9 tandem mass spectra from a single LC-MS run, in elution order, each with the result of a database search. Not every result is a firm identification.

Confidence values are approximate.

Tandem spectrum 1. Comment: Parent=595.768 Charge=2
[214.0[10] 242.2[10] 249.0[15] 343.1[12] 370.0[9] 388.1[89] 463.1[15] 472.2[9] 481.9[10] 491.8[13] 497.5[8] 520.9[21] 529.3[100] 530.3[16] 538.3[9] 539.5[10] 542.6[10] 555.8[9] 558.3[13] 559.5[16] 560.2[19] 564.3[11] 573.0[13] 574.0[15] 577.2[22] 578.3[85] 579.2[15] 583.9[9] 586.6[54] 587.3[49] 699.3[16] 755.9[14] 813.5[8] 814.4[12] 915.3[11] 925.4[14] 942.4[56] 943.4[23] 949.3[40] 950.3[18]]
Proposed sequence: IKAGGGTNNEDD
P(correct): 0.99
Calculated mass: 1189.5211 Da
Share of listed intensity explained: 39%
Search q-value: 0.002
Cleavage: one end was not made by the enzyme
Identified fragments: y2 (249.0) | y10 (949.3) | b2 (242.2) | b8 (699.3) | b9 (813.5) | b10 (942.4) | b11^2 (529.3) | b10-NH3 (925.4) | precursor-H2O^2 (586.6) | b10 M+1 (943.4) | y10 M+1 (950.3)

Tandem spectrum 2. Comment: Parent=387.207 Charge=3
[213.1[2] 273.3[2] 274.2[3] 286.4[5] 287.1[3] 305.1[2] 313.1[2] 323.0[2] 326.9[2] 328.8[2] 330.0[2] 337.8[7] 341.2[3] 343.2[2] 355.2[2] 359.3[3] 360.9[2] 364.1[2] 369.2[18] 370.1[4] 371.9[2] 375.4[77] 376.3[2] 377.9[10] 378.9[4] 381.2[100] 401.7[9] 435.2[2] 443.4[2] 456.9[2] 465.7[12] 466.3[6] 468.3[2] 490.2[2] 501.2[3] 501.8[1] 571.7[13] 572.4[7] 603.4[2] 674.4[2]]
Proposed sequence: QTGAKPSDTVR
P(correct): 0.99
Calculated mass: 1158.5993 Da
Share of listed intensity explained: 66%
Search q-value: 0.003
Cleavage: one end was not made by the enzyme
Identified fragments: y2 (274.2) | y3 (375.4) | y6^2 (337.8) | y7^2 (401.7) | y9^2 (465.7) | b4-NH3 (341.2) | b5-H2O (468.3) | precursor-H2O^3 (381.2) | y3 M+1 (376.3)

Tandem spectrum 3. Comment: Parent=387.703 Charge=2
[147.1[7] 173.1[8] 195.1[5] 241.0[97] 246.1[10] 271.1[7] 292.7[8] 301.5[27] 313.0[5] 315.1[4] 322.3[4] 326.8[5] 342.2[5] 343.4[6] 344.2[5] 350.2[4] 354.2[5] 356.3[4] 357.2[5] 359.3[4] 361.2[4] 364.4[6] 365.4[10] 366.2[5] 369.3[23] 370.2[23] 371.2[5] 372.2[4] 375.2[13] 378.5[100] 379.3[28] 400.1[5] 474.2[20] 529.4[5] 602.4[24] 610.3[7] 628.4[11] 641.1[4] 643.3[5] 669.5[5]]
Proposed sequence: GDQVEVK
P(correct): 0.99
Calculated mass: 773.3919 Da
Share of listed intensity explained: 40%
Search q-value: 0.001
Cleavage: one end was not made by the enzyme
Identified fragments: y1 (147.1) | y2 (246.1) | y3 (375.2) | y4 (474.2) | y5 (602.4) | y6^2 (359.3) | b2 (173.1) | b5 (529.4) | b6 (628.4) | y3-H2O (357.2) | b6-H2O (610.3) | precursor-H2O^2 (378.5)

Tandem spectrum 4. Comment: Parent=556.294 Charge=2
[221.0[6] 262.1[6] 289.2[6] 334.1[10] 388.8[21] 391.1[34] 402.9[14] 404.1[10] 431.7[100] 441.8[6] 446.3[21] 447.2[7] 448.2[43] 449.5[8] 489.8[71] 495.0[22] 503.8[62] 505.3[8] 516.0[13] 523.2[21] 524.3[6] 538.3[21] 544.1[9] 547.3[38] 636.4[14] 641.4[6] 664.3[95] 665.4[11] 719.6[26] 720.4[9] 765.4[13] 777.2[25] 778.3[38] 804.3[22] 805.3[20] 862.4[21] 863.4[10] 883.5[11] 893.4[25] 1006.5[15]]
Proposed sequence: YGLNPYGKLS
P(correct): 0.99
Calculated mass: 1110.5710 Da
Share of listed intensity explained: 41%
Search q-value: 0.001
Cleavage: one end was not made by the enzyme
Identified fragments: y6 (664.3) | y7 (778.3) | y8^2 (446.3) | b2 (221.0) | b3 (334.1) | b4 (448.2) | b7 (765.4) | b8 (893.4) | b9 (1006.5) | b9^2 (503.8) | precursor-H2O^2 (547.3) | y6 M+1 (665.4)

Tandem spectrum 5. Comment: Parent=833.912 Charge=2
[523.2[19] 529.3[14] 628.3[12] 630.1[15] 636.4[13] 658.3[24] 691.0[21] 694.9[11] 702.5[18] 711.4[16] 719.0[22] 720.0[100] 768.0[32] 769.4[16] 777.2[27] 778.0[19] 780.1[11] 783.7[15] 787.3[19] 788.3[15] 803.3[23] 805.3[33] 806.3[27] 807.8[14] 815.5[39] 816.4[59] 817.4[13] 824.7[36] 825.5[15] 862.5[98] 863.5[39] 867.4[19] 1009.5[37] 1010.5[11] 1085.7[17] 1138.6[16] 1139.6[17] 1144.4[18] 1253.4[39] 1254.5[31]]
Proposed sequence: LDGKN(deam)EFPEISTTSK
P(correct): 0.98
Calculated mass: 1665.8097 Da
Share of listed intensity explained: 55%
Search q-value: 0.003
Identified fragments: y5 (523.2) | y6 (636.4) | y8 (862.5) | y9 (1009.5) | y10 (1138.6) | y11 (1253.4) | y13^2 (720.0) | b5 (529.3) | b6 (658.3) | b7 (805.3) | b10 (1144.4) | b7-H2O (787.3) | y14^2 or a7 (777.2) | precursor-H2O^2 (824.7) | y8 M+1 (863.5) | y9 M+1 (1010.5) | y11 M+1 (1254.5)

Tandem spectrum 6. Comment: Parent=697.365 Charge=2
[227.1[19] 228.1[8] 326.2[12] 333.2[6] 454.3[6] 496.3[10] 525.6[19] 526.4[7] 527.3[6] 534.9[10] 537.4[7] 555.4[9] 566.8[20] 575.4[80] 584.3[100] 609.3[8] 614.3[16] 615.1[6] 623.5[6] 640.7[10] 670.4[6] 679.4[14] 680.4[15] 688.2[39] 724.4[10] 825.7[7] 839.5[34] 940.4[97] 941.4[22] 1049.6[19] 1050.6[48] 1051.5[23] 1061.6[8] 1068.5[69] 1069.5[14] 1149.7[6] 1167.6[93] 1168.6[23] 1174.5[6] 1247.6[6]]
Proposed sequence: LIVQTDDLYGEK
P(correct): 0.99
Calculated mass: 1392.7137 Da
Share of listed intensity explained: 76%
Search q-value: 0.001
Cleavage: one end was not made by the enzyme
Identified fragments: y3 (333.2) | y4 (496.3) | y5 (609.3) | y6 (724.4) | y7 (839.5) | y8 (940.4) | y9 (1068.5) | y9^2 (534.9) | y10 (1167.6) | y10^2 (584.3) | y11^2 (640.7) | b2 (227.1) | b3 (326.2) | b4 (454.3) | b5 (555.4) | b6 (670.4) | b9 (1061.6) | b11 (1247.6) | y10-H2O (1149.7) | y10-H2O^2 (575.4) | b5-H2O (537.4) | precursor-H2O^2 (688.2) | y8 M+1 (941.4) | y9 M+1 (1069.5) | y10 M+1 (1168.6)

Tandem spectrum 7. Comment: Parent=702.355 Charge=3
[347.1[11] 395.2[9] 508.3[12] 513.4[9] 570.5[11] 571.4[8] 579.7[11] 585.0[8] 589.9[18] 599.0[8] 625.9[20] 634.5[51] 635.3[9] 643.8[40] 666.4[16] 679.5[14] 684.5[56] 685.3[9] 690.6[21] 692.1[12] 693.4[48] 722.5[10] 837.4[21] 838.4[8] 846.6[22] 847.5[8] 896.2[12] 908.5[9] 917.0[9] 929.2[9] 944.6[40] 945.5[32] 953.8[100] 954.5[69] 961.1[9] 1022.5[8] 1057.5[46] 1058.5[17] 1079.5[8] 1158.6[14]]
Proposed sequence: VVGNDKALEVGNADDVLTM(ox)K selected as M+1
P(correct): 0.45
Other candidates: VVGN(deam)DKALEVGNADDVLTM(ox)K (0.35)
The 1 Da shift has two readings: isotope or deamidation.
Identified fragments, assuming the first: y3 (395.2) | y4 (508.3) | y6 (722.5) | y7 (837.4) | y8 (908.5) | y9 (1022.5) | y10 (1079.5) | y18^2 (953.8) | b7 (684.5) | b10^2 (513.4) | b12^2 (599.0) | b13^2 (634.5) | b14^2 (692.1) | y18-H2O^2 (944.6) | b7-H2O (666.4) | b17-H2O^2 (846.6) | y11^2 or b12-H2O^2 (589.9) | b7 M+1 (685.3) | y7 M+1 (838.4)

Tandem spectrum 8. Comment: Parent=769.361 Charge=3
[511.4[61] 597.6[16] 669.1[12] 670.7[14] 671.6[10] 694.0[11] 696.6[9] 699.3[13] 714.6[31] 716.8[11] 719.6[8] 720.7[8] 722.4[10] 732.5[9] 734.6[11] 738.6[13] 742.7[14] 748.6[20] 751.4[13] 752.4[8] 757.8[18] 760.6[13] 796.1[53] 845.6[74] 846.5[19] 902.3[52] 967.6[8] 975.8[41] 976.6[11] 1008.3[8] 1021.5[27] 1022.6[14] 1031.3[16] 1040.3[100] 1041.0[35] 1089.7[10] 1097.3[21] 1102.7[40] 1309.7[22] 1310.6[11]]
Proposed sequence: LNEM(ox)IVYSFGDPSN(deam)NFKEGK
P(correct): 0.75
Other candidates: LNEM(ox)IVYSFGDPSNN(deam)FKEGK (0.20)
The peaks do not settle the modification site.
Identified fragments, assuming the first: y6 (722.4) | y9 (1021.5) | y9^2 (511.4) | y11^2 (597.6) | y12^2 (670.7) | y13^2 (714.6) | y14^2 (796.1) | y15^2 (845.6) | y16^2 (902.3) | y17^2 (975.8) | y18^2 (1040.3) | y18^3 (694.0) | y19^2 (1097.3) | b6-NH3 (699.3) | y9 M+1 (1022.6)

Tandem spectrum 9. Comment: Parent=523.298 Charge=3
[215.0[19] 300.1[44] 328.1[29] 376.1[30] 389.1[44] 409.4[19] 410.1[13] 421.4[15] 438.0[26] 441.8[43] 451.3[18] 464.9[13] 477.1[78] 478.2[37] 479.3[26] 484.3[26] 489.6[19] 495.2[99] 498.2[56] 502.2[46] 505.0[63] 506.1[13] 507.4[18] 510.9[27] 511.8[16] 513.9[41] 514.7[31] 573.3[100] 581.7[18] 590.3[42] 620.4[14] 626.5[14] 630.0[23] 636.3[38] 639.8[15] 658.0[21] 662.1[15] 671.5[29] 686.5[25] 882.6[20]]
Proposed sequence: KDSPNLNLIALVDR
P(correct): 0.99
Calculated mass: 1566.8730 Da
Share of listed intensity explained: 43%
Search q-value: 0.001
Cleavage: one end was not made by the enzyme
Identified fragments: y3 (389.1) | y4 (502.2) | y5 (573.3) | y6 (686.5) | y9^2 (513.9) | b4^2 (215.0) | b6^2 (328.1) | b8 (882.6) | b8^2 (441.8) | b9^2 (498.2) | b11^2 (590.3) | b12^2 (639.8) | y4-H2O (484.3) | b4-H2O (410.1) | b7-H2O^2 (376.1)

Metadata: Sample conditions: organism: Bacillus subtilis; strain: 168 trp+; material: cells; extract: Arg-C digest; method: LTQ Orbitrap Elite, CID. Fragmentation technique: CID. Low-resolution MS/MS; allow 0.5 m/z on fragment masses.